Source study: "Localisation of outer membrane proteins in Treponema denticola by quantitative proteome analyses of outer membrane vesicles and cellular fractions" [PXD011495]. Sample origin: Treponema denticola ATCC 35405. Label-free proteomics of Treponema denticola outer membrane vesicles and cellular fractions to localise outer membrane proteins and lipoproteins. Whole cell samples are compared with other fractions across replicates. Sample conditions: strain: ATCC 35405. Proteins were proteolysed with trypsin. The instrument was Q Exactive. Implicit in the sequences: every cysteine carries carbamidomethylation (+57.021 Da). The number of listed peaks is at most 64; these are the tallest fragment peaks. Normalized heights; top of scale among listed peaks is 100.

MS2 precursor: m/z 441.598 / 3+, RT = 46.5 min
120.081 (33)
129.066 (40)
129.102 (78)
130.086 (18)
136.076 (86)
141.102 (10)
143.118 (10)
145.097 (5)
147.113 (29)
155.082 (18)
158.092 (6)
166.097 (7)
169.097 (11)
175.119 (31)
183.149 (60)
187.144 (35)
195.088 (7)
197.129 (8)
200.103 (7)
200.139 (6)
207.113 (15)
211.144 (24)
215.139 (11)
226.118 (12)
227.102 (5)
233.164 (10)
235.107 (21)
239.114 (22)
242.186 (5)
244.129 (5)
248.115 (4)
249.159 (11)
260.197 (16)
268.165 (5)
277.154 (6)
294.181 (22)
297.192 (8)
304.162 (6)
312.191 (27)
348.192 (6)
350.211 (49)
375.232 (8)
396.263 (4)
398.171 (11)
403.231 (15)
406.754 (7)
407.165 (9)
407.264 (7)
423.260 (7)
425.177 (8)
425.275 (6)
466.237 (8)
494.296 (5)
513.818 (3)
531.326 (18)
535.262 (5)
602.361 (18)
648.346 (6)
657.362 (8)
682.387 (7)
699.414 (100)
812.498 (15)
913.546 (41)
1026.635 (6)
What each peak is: 129.07 is b2, 158.09 is y1-17, 175.12 is y1, 200.10 is b3, 226.12 is int. GAP, 294.18 is int. PIT-18, 297.19 is int. PAK, 304.16 is y2, 312.19 is int. PIT, 350.21 is y6^2, 375.23 is y10^3, 396.26 is int. PAKV, 403.23 is y3, 406.75 is y7^2, 425.28 is int. PITL, 513.82 is y9^2, 531.33 is y4, 602.36 is y5, 682.39 is y6-17, 699.41 is y6, 812.50 is y7, 913.55 is y8, 1026.64 is y9
Peptide candidates:
- AGAPITLPAKVER, very high, 99%
PTMs: none; Chemical formula: C59H103N17O17; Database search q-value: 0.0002; Protein: Iron compound ABC transporter, periplasmic iron compound-binding protein, putative (TDE_2234, Q73KI4); Residues: 41-53; Measured neutral mass: 1321.772 Da
Further peaks fit a co-eluting peptide: HTADKLYAYLK [z=3] - 147.11 is y1, 239.11 is b2, 260.20 is y2, 423.26 is y3, 425.18 is b4, 494.30 is y4, 657.36 is y5